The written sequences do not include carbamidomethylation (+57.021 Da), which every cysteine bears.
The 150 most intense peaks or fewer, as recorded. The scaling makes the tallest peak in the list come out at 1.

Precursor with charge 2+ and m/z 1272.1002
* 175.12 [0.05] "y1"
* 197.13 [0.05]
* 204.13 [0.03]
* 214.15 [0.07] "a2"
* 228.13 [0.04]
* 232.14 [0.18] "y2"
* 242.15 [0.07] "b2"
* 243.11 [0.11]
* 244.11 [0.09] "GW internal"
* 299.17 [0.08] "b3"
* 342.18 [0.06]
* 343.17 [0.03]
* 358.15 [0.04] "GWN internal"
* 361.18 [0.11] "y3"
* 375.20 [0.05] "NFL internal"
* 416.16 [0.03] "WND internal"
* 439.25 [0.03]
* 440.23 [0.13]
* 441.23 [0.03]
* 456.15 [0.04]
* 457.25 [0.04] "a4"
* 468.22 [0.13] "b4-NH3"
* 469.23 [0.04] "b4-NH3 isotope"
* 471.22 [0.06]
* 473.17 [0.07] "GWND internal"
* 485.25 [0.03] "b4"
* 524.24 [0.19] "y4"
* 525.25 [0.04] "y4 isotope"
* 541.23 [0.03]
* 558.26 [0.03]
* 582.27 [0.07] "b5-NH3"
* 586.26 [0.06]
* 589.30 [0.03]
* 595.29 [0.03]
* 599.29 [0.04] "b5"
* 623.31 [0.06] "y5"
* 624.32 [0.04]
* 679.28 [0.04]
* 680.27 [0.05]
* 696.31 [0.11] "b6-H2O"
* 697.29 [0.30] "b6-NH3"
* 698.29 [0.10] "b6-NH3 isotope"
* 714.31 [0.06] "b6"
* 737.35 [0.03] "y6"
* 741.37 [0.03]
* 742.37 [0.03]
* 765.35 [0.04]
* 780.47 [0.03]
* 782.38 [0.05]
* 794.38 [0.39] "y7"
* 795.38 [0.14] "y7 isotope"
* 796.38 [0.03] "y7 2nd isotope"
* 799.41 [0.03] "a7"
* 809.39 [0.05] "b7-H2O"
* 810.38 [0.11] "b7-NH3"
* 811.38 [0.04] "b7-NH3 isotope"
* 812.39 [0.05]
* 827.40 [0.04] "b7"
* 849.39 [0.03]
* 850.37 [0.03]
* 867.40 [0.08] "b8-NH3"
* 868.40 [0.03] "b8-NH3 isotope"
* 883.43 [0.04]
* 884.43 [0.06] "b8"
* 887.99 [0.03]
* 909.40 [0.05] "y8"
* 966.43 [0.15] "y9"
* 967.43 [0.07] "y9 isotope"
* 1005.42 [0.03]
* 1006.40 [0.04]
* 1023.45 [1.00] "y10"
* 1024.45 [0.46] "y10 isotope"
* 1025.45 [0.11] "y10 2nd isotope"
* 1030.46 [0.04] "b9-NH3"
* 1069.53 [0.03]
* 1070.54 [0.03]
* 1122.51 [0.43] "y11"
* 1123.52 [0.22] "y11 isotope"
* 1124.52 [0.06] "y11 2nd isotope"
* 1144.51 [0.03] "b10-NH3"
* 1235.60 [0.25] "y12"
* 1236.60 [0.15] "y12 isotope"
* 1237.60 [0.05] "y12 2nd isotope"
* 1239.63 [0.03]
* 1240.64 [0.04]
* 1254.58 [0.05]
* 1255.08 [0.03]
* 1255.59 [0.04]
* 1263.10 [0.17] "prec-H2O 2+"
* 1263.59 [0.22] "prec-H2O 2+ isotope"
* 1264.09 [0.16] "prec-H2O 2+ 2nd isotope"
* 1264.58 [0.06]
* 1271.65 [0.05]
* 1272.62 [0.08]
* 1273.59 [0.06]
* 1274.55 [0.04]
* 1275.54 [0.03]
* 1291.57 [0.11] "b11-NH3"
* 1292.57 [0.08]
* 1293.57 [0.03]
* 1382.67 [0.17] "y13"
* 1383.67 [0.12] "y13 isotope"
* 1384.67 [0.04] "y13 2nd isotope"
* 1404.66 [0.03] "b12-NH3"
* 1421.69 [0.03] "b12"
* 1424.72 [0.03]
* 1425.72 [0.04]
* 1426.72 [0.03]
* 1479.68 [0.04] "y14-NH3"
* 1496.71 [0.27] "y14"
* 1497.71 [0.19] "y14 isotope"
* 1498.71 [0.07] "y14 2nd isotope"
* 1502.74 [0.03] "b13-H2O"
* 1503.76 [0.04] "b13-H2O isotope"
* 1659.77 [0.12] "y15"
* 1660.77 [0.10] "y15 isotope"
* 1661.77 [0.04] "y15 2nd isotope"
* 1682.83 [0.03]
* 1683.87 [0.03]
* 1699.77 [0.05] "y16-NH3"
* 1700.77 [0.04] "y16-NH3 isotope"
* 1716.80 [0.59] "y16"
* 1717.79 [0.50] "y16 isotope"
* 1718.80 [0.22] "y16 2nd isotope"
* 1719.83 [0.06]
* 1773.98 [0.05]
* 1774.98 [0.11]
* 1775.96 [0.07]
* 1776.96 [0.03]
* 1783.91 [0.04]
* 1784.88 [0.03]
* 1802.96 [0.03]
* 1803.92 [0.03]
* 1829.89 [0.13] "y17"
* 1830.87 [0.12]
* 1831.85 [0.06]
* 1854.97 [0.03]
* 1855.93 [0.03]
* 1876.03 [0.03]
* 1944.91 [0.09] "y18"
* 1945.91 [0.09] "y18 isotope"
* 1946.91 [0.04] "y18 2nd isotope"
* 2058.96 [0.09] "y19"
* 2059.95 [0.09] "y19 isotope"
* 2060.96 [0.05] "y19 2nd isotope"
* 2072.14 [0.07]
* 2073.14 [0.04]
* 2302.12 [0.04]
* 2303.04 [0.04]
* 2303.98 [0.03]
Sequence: QLGWNDIGYNFLVGGDGNVYEGR, near certain, 99%
Modified residues: none; Monoisotopic mass: 2542.1877 Da; Error: -0.7 ppm; Explained intensity: 77%; Cleavages seen: 21 of 22; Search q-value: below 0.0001; From protein: Peptidoglycan-recognition protein (100117452, A0A7M6UDC7); Location: 89-111; Observed mass: 2542.186 Da; Order not fixed by the main ion series: Q1-L2

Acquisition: Species: Nasonia vitripennis. For digestion, trypsin was used. Spectrometer: Q Exactive HF.